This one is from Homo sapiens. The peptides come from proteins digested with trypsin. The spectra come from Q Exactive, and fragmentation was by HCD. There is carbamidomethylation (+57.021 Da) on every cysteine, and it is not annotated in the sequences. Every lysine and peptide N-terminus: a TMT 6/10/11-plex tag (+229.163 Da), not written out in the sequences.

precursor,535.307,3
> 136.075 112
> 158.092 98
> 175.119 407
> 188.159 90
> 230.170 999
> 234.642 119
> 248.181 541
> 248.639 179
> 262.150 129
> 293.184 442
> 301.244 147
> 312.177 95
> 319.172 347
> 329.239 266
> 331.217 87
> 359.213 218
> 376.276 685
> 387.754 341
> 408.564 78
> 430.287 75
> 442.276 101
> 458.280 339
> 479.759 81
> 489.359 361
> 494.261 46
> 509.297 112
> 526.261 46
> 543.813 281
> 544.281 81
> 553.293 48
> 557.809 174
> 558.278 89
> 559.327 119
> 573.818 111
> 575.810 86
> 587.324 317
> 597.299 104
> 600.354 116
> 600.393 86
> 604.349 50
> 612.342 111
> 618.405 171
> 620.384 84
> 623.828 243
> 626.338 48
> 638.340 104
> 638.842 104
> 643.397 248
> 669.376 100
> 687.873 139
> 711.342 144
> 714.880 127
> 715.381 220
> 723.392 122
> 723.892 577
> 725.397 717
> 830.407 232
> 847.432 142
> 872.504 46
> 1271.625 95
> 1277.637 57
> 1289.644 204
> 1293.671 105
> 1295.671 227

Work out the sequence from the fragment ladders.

The neutral mass is 1602.899 Da for the 3+ precursor at m/z 535.307.

y series from the C-terminal end, starting value H2O + H+ (19.018):
y1 376.276: +357.258 = K(+229.16)
y2 489.359: +113.083 = L/I
y3 618.405: +129.046 = E
Going from the last y ion to the whole peptide (MH+): 985.50 = a gap, left open

From a start of one proton (1.007), the b ions read from the N-terminal end:
b1 329.239: +328.232 = V with the terminal +229.16
b2 458.280: +129.041 = E
b3 587.324: +129.044 = E
b4 715.381: +128.057 = Q
b5 830.407: +115.026 = D

From b 830.407, y 618.405 and the neutral mass: 156.10 = R

The spectrum matches VEEQDREIK, whose calculated mass is 1602.898 Da. Caveat: nothing in these steps tells L from I.

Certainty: almost certain, 99%
Assigned peaks:
m/z 376.276: y1
m/z 489.359: y2
m/z 618.405: y3
m/z 387.754: y4^2+
m/z 509.297: y6^2+
m/z 573.818: y7^2+
m/z 638.340: y8^2+
m/z 329.239: b1
m/z 458.280: b2
m/z 587.324: b3
m/z 715.381: b4
m/z 830.407: b5
m/z 558.278: b7^2+
m/z 600.393: y3-18
m/z 872.504: y5-17
m/z 301.244: a1
m/z 430.287: a2
m/z 559.327: a3
m/z 230.170: whole tag
m/z 638.842: y8^2+ 13C